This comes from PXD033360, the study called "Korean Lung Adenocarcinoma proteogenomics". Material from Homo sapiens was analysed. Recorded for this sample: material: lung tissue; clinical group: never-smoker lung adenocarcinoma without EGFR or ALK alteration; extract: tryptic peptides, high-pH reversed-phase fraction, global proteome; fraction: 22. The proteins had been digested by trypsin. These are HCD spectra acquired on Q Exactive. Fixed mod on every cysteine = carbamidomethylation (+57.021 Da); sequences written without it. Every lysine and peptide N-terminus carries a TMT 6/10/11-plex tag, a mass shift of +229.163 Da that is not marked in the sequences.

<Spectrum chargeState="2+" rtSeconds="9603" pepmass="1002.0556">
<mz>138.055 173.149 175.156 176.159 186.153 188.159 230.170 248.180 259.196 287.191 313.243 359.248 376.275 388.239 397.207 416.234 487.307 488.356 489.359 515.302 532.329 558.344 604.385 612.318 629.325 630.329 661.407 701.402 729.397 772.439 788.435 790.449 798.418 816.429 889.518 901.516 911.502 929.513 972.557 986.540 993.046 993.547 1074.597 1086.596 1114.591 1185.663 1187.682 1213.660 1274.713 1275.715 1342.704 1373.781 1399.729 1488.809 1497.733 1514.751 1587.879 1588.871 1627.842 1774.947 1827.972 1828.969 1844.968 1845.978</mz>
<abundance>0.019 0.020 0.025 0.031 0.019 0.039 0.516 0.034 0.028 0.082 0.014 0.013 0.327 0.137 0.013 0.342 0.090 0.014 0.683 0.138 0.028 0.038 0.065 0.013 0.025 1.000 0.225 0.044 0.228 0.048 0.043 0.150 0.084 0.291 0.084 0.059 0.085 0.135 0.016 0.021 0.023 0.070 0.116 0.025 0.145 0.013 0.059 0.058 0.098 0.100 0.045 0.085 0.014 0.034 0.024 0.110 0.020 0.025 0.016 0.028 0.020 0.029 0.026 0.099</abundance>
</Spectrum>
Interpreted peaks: y1 +K (376.275), y2 +L (489.359), y3 +D (604.385), y4 +G (661.407), y5 +E (790.449), y6 +V (889.518), y8 +AN (1074.597), y9 +L (1187.682), y10 +S (1274.713), y11 +V (1373.781), y12 +D (1488.809), y13 +V (1587.879), b1 +G (287.191), b2 +E (416.234), b3 +V (515.302), b4 +D (630.329), b5 +V (729.397), b6 +S (816.429), b7 +L (929.513), b9 +AN (1114.591), b10 +V (1213.660), b11 +E (1342.704), b12 +G (1399.729), b13 +D (1514.751), b14 +L (1627.842), y1-NH3 (359.248), y5-H2O (772.439), y7-NH3 (986.540), b4-H2O (612.318), b6-H2O (798.418), b7-H2O (911.502), b13-NH3 (1497.733), a1 (259.196), a2 (388.239), a3 (487.307), a5 (701.402), a6 (788.435), a7 (901.516), a9 (1086.596), a10 (1185.663), parent-H2O++ (993.046), parent-NH3++ (993.547), tag ion (230.170), y10 13C (1275.715), y13 13C (1588.871)
Rank 1: GEVDVSLANVEGDLK 0.99
PTMs: only the fixed ones | Error: -1.1 ppm | Explained intensity: 92% | Bond coverage: 13 of 14 | Protein: Neuroblast differentiation-associated protein AHNAK (AHNAK, Q09666) | Protein's organism: Homo sapiens | Order not fixed by the main ion series: A8-N9